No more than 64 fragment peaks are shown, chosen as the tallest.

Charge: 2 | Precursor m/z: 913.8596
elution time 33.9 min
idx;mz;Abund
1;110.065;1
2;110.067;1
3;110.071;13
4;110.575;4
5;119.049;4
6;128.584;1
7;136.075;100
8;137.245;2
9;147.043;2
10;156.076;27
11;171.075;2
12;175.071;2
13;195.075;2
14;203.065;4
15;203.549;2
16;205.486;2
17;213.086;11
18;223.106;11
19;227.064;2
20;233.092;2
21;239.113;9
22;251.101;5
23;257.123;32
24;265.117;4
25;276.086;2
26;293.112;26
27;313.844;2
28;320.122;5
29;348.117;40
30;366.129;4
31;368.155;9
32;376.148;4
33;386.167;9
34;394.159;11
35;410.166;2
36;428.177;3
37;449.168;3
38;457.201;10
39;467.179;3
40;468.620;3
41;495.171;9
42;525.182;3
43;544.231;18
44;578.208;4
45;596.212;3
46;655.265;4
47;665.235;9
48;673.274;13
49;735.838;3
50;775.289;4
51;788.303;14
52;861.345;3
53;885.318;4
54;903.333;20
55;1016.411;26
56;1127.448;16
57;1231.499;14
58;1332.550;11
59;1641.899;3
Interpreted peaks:
  156.076 y_1
  257.123 y_2
  386.167 y_3
  457.201 y_4
  544.231 y_5
  673.274 y_6
  788.303 y_7
  903.333 y_8
  1016.411 y_9
  1231.499 y_11
  1332.550 y_12
  203.065 b_2
  366.129 b_3
  495.171 b_4
  596.212 b_5
  239.113 y_2-H2O
  368.155 y_3-H2O
  655.265 y_6-H2O
  885.318 y_8-H2O
  1127.448 y_10-NH3
  348.117 b_3-H2O
  578.208 b_5-H2O
  665.235 b_6-H2O
  175.071 a_2
  467.179 a_4
  223.106 int(SY-CO)
  233.092 int(SY-H2O)
  251.101 int(SY)
  265.117 int(YE-CO)
  293.112 int(YE)
  376.148 int(YET-H2O)
  394.159 int(YET)
  110.071 immonium H
  136.075 immonium Y
Proposed peptide: DSYETSQLDDQ[+0.9840]SAETH (confident)
Modified residues: deamidation on Q11 | Calculated mass: 1825.7126 Da | Matched intensity: 87% | Observed mass: 1825.705 Da

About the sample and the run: Origin (species): Homo sapiens. Frag. method: HCD.